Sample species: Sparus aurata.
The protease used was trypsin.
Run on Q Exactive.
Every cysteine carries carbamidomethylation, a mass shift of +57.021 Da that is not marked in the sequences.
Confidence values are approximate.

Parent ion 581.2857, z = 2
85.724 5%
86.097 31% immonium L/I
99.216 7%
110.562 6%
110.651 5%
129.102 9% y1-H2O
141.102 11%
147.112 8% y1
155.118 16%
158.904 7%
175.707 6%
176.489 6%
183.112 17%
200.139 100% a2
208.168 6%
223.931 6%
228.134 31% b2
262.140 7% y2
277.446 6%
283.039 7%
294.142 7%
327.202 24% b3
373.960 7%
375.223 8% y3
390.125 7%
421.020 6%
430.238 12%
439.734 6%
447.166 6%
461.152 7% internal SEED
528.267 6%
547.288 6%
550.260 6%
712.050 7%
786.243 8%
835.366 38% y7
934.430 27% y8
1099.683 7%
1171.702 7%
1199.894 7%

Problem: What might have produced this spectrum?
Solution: NLVSEEDIDK, 99%

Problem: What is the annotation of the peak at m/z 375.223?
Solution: m/z 375.223 represents y3, namely the last 3 residues (IDK), charge 1+.